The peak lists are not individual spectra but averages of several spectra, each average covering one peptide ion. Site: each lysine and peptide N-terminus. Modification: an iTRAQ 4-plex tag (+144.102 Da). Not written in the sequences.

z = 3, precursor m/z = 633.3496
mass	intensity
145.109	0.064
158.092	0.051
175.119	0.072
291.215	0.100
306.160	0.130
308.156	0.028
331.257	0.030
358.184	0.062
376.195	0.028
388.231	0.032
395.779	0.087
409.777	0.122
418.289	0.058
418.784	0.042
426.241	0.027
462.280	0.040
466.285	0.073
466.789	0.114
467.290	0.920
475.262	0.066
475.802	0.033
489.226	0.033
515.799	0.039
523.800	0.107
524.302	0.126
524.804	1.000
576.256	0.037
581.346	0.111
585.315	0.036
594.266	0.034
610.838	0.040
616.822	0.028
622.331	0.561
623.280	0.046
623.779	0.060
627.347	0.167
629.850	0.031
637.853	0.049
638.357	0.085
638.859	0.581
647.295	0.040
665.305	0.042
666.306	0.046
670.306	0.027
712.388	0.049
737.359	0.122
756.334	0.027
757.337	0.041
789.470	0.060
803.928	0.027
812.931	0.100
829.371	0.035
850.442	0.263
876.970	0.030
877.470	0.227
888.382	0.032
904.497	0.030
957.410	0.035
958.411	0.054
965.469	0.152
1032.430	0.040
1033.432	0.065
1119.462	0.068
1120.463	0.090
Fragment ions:
  524.804 b5²⁺
  467.290 b4²⁺
  638.859 b7²⁺
  622.331 y5
  850.442 y7
  627.347 prec-H2O³⁺
  965.469 y8
  409.777 b3²⁺
  737.359 y6
  581.346 b6²⁺
  812.931 b10²⁺
  175.119 y1
  475.262 y4
  145.109 tag ion
  158.092 y1-NH3
  712.388 b8²⁺
  515.799 b5-H2O²⁺
  388.231 y3
  629.850 b7-H2O²⁺
  803.928 b10-H2O²⁺
Putative peptide: KKEDDLDFSNVR (confidence 0.99)
Modified residues: only the fixed ones
Formula: C74[13C]9H136N21[15N]3O26
Explained intensity: 64%
Bond coverage: 9 of 11
Organism: Plasmodium falciparum

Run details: The sample was sourced from Plasmodium falciparum. Method used for fragmentation: HCD.